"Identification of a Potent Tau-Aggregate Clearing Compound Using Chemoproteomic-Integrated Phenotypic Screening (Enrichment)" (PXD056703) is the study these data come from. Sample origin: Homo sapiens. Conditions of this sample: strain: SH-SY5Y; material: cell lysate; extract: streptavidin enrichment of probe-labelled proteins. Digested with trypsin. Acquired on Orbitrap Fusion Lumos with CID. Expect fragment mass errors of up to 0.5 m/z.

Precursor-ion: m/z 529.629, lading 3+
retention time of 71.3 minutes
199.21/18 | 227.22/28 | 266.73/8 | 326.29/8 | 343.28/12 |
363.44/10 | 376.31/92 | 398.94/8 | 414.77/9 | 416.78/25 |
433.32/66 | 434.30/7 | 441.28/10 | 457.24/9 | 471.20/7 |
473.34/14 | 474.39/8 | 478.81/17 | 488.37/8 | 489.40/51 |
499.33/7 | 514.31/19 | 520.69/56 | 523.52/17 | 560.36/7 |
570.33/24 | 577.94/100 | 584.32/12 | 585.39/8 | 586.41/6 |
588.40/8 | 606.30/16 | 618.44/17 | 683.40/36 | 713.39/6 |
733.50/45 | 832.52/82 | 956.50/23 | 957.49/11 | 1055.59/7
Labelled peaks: 577.94: b10^2 | 376.31: y1 | 433.32: y2 | 956.50: b8 | 514.31: y3-H2O | 618.44: y9^2 | 606.30: b11^2 | 957.49: b8 isotope | 414.77: b7^2 | 266.73: y3^2 | 1055.59: b9 | 434.30: y2 isotope | 713.39: b6
Ranked matches:
1. HVDYVVDQVVGK[TMT6plex] (99%)
Mods: a TMT 6/10/11-plex tag on K12; Formula: C69[13C]4H116N17[15N]O21; Calculated monoisotopic mass: 1585.8667 Da; Intensity explained: 41%; Cleavages seen: 7 of 11; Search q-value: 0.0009; From protein: DNA topoisomerase 2-beta (TOP2B, Q02880); Order taken from the database: H1-D3, Y4-V6